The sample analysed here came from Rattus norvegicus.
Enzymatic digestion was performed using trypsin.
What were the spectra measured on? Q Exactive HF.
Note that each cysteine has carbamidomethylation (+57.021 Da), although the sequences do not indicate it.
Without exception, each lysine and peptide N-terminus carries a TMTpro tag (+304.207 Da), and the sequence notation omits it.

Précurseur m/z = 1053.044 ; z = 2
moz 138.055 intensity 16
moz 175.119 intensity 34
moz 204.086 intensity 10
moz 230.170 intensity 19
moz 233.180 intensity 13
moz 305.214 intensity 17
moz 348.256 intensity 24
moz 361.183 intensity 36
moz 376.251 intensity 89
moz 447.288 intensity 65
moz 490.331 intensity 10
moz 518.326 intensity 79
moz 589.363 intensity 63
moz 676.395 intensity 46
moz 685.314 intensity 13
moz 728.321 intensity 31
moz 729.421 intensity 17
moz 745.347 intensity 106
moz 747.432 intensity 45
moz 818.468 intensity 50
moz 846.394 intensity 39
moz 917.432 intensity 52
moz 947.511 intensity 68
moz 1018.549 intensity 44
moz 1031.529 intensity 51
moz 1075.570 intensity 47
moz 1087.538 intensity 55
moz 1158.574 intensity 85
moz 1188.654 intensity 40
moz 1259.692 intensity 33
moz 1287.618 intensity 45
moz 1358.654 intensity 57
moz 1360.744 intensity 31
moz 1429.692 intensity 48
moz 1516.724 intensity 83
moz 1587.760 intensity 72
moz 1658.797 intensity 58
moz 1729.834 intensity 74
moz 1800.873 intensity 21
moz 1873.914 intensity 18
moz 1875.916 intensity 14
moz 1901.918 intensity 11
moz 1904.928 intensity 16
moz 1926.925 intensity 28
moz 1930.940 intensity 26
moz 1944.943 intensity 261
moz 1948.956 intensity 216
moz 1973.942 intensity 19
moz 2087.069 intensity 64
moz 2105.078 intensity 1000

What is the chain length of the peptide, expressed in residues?
Residue count: 20.

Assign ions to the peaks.
y_1 175.119, y_3 361.183, y_7 745.347, y_8 846.394, y_9 917.432, y_11 1087.538, y_12 1158.574, y_13 1287.618, y_14 1358.654, y_15 1429.692, y_16 1516.724, y_17 1587.760, y_18 1658.797, y_19 1729.834, b_1 376.251, b_2 447.288, b_3 518.326, b_4 589.363, b_5 676.395, b_6 747.432, b_7 818.468, b_8 947.511, b_9 1018.549, b_10 1075.570, b_11 1188.654, b_12 1259.692, b_13 1360.744, y_7-17 728.321, b_6-18 729.421, a_1 348.256, a_3 490.331, parent 2105.078, cleaved tag 305.214

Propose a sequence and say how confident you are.
AAAASAAEAGIATPGTEGER (secure)

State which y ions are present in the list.
y1, y3, y7, y8, y9, y11, y12, y13, y14, y15, y16, y17, y18 and y19.

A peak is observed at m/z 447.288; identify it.
m/z 447.288 is b_2: the first 2 residues (AA), charge 1+.